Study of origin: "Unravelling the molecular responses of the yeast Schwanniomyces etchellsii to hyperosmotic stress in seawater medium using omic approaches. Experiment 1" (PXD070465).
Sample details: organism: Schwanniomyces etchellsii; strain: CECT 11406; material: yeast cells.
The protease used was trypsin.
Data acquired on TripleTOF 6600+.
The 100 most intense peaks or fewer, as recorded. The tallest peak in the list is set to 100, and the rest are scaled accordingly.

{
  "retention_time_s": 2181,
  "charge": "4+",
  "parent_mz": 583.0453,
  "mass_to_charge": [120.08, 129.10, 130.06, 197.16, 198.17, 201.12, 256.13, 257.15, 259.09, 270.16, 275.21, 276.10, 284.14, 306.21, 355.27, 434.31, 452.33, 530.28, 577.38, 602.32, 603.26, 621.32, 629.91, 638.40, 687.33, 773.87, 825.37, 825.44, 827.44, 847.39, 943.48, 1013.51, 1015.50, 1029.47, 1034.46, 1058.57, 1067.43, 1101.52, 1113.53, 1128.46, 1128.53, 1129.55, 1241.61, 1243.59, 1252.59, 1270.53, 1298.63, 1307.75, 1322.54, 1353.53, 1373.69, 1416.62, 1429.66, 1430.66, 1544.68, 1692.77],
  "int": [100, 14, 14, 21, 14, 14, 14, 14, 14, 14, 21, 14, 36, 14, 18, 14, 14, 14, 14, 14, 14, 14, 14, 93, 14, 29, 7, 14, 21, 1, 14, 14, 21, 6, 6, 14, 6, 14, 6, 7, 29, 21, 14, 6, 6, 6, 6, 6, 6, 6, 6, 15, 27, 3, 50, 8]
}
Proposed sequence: KLLPWFDGMLDADEEFFKK [0.99]
PTMs: none
Molecular formula: C111H161N23O30S
Monoisotopic mass: 2328.1500 Da
Mass error: +0.9 ppm
Matched intensity: 48%
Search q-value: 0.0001
Order not shown by the fragments: K1-L3, G8-M9, A12-D13, E14-F17
Fragment matches:
mz,ion
120.08,immonium F
638.40,b5
1544.68,y13
1128.53,y9
1429.66,y12
275.21,y2
827.44,y6
355.27,b3
129.10,y1-H2O
434.31,b4-H2O
452.33,b4
603.26,internal-PWFDG
621.32,y10^2
1013.51,y8
1241.61,y10
1430.66,y12 iso1